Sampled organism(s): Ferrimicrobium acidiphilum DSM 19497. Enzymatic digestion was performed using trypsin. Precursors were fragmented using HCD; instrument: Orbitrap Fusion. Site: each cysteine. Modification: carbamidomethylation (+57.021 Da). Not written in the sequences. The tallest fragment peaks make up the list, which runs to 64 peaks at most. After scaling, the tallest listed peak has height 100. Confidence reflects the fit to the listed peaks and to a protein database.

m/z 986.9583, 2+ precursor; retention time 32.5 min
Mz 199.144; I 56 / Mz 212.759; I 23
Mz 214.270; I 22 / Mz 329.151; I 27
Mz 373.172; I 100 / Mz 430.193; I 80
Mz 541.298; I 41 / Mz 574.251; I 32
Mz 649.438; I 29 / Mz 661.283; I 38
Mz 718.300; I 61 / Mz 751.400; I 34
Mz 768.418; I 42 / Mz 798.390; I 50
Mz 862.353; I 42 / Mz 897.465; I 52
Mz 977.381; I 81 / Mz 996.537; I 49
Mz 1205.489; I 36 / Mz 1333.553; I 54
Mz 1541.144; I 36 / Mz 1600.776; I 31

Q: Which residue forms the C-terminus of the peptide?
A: Glutamate, E.

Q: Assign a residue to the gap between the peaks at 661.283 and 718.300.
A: Subtraction gives 57.017, which matches the residue mass of glycine (G) (57.021).

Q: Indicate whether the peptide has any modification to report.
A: Modifications to report: none.

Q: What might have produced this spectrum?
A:
1) VVVNDLGAEVDGSGSGSGPAGE	99%

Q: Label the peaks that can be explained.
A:
373.172  y4
977.381  y12
430.193  y5
718.300  y9
199.144  b2
1333.553  y16
897.465  b9
996.537  b10
862.353  y11
768.418  b8
661.283  y8
1205.489  y14
751.400  b8-NH3
574.251  y7

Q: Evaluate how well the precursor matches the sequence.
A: The m/z should be 986.9583 in theory, so the error is 0.0 ppm.

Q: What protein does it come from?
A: Putative short-chain type dehydrogenase/reductase (FEAC_14920, A0A0D8FTW6), residues 34 to 55.

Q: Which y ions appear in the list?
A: y4, y5, y7, y8, y9, y11, y12, y14 and y16.

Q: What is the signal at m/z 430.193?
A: m/z 430.193 is due to y5, that is, the last 5 residues (GPAGE), charge 1+.